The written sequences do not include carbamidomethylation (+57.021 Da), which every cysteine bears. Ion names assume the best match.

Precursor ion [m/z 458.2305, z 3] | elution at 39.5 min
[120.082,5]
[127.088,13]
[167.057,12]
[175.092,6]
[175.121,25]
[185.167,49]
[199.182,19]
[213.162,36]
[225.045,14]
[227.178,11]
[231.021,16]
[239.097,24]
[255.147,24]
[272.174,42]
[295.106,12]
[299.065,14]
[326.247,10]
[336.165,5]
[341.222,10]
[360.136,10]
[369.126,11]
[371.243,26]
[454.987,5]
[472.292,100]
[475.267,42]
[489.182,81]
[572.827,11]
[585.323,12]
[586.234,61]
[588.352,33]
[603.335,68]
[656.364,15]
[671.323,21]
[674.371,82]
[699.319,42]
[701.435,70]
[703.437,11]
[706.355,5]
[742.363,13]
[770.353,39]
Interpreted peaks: y1 +R at 175.121 | y2 +P at 272.174 | y3 +V at 371.243 | y4 +T at 472.292 | y5 +M at 603.335 | y6 +A at 674.371 | y2-NH3 at 255.147 | y5-H2O at 585.323 | y6-H2O at 656.364
Assignment: [+43.0058]-RCEPIAMTVPR
Confidence in the match: highly likely
Lower-ranked matches: none
Protein: Coronin-1A (CORO1A, P31146)
Protein's organism: Homo sapiens
Observed mass: 1371.670 Da

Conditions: Taxonomy: Homo sapiens. Proteolytic enzyme: trypsin. Fragmentation: HCD.